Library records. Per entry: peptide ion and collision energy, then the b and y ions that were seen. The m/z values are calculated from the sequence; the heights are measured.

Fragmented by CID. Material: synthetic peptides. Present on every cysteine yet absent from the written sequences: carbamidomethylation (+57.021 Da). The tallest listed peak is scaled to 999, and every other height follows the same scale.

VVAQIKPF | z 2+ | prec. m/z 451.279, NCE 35
166.086	80	y1
199.144	380	b2
252.663	30	y4^2+
263.139	400	y2
270.181	80	b3
316.692	10	y5^2+
320.213	10	b6^2+
352.211	260	y6^2+
368.739	110	b7^2+
391.234	150	y3
398.240	90	b4
401.745	50	y7^2+
504.318	190	y4
511.324	260	b5
632.377	140	y5
639.419	230	b6
703.414	999	y6
736.472	70	b7
802.482	40	y7

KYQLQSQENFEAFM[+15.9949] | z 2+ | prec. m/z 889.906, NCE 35
292.166	50	b2
313.122	500	y2
384.159	390	y3
420.224	80	b3
438.732	10	b7^2+
503.254	20	b8^2+
513.201	160	y4
533.308	280	b4
560.275	20	b9^2+
633.809	30	b10^2+
660.270	210	y5
661.367	500	b5
698.331	60	b11^2+
733.849	360	b12^2+
748.399	200	b6
774.313	280	y6
807.383	999	b13^2+
876.457	310	b7
903.355	120	y7
1005.500	450	b8
1031.414	140	y8
1118.446	609	y9
1119.543	509	b9
1246.505	230	y10
1266.611	549	b10
1359.589	150	y11
1395.654	849	b11
1466.691	949	b12
1487.647	70	y12
1613.759	310	b13

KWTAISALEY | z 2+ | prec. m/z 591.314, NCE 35
182.081	200	y1
311.124	210	y2
315.182	50	b2
379.713	50	b7^2+
416.229	50	b3
424.208	140	y3
436.255	160	b8^2+
487.266	130	b4
495.245	60	y4
500.777	410	b9^2+
582.277	10	y5
600.350	949	b5
687.382	120	b6
695.361	70	y6
758.420	350	b7
766.398	40	y7
867.446	30	y8
871.504	719	b8
1000.546	999	b9

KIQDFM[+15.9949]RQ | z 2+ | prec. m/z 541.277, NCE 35
242.186	111	b2
303.178	55	y2
370.245	55	b3
450.213	111	y3
468.242	500	b7^2+
477.229	333	y7^2+
485.272	777	b4
597.281	888	y4
712.308	444	y5
840.367	999	y6
953.451	555	y7

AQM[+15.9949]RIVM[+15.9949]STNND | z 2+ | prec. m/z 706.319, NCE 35
248.088	40	y2
362.131	70	y3
463.178	50	y4
503.239	40	b4
525.757	30	b9^2+
533.253	130	y9^2+
550.210	210	y5
582.779	130	b10^2+
606.771	30	y10^2+
616.324	190	b5
639.800	579	b11^2+
697.246	999	y6
715.392	450	b6
796.314	110	y7
862.427	559	b7
909.398	30	y8
949.459	140	b8
1050.507	250	b9
1065.499	20	y9
1164.550	130	b10
1212.535	40	y10

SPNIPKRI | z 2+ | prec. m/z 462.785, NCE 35
185.092	80	b2
257.179	20	y4^2+
288.203	30	y2
299.135	110	b3
313.721	30	y5^2+
370.742	170	y6^2+
397.238	170	b7^2+
412.219	210	b4
416.298	20	y3
419.269	240	y7^2+
513.351	999	y4
626.435	210	y5
740.478	100	y6